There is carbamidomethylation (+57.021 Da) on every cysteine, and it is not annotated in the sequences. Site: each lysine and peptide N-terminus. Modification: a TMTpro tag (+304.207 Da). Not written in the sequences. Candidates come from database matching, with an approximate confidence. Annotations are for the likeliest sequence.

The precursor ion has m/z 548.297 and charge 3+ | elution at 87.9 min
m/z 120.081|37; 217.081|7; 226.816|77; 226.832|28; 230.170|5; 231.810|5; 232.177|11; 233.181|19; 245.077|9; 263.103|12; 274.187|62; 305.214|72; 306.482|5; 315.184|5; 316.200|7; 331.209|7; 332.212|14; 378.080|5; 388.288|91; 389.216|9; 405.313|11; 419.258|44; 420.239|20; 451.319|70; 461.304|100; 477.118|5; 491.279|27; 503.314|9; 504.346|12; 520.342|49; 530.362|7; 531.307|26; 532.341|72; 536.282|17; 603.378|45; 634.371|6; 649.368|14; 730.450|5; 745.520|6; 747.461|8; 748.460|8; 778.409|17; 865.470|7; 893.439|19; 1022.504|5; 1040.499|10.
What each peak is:
274.187,y2
389.216,y3
536.282,y4
649.368,y5
778.409,y6
893.439,y7
1040.499,y8
419.258,b1
532.341,b2
603.378,b3
865.470,b5
504.346,a2
120.081,immonium F
305.214,cleaved tag
Likeliest peptide: NLAFDELFDVR, 99%
Elemental formula: C69[13C]7H116N16[15N]2O22 | Monoisotopic mass: 1641.8687 Da | Backbone bonds with an ion: 9 of 10

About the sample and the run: Digestion protease: trypsin. The peptides were measured on Orbitrap Fusion Lumos.